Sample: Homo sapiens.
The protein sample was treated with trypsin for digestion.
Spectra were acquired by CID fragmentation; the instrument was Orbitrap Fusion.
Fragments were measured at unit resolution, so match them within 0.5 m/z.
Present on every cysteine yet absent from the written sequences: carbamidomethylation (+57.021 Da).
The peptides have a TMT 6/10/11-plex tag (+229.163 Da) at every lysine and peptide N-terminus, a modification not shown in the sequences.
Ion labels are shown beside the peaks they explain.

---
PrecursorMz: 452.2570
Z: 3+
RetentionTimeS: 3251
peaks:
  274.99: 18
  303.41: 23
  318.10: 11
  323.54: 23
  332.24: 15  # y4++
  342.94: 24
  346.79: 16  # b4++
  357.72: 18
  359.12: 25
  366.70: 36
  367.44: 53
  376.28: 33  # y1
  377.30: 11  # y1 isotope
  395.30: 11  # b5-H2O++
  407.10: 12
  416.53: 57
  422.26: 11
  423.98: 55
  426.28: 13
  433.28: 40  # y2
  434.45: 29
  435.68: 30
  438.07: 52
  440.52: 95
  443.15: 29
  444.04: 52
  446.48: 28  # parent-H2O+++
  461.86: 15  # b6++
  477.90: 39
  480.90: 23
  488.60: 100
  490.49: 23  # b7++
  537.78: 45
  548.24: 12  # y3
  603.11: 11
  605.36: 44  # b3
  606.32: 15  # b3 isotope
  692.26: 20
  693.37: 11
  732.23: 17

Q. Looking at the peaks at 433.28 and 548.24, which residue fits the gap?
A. The gap is 114.96, which matches aspartate (D), residue mass 115.03.

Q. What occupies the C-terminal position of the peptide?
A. It is lysine (K).

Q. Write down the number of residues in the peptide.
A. Length: 8 residues.

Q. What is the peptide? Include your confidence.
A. IYVSDDGK (0.99)

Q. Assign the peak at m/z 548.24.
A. Identity of m/z 548.24: y3 - the last 3 residues (DGK), charge 1+.